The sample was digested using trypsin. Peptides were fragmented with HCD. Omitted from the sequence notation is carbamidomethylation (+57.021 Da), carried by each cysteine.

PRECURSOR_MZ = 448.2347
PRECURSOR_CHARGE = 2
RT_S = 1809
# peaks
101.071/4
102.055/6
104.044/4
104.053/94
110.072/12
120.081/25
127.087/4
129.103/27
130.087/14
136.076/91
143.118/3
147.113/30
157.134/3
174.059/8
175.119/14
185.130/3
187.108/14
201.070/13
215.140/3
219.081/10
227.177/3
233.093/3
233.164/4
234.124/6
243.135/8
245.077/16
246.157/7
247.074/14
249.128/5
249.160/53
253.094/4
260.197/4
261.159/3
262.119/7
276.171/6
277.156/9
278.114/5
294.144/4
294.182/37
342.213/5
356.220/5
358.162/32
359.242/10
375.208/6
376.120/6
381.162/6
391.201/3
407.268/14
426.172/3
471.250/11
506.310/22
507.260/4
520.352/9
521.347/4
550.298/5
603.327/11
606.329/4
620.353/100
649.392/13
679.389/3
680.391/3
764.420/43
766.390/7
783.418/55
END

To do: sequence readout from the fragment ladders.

Precursor: m/z 448.2347; charge: 2+; neutral mass: 894.455 Da.

y series read C-terminus first; origin at water plus a proton (19.018):
y1 147.113: +128.095 = K
y2 294.182: +147.069 = F
y3 407.268: +113.086 = L/I
y4 520.352: +113.084 = L/I
y5 649.392: +129.040 = E
y6 764.420: +115.028 = D
Intact peptide (MH+) less the final y ion: 131.04 = M

The b series goes from the N-terminus, and its starting value is a proton (1.007):
b2 247.074: +246.067 = tentatively D + M, order unknown
b3 376.120: +129.046 = E

The matching peptide is MDELLFK; 894.452 Da is its calculated mass. The ladders do not distinguish L from I.

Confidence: 99%
Peak assignments:
| m/z | ion |
|---|---|
| 102.055 | imm. E |
| 104.053 | imm. M |
| 120.081 | imm. F |
| 129.103 | y1-H2O |
| 130.087 | y1-NH3 |
| 147.113 | y1 |
| 219.081 | a2 |
| 247.074 | b2 |
| 276.171 | y2-H2O |
| 277.156 | y2-NH3 |
| 294.182 | y2 |
| 356.220 | int. ELL |
| 358.162 | int. DEL |
| 376.120 | b3 |
| 407.268 | y3 |
| 520.352 | y4 |
| 649.392 | y5 |
| 764.420 | y6 |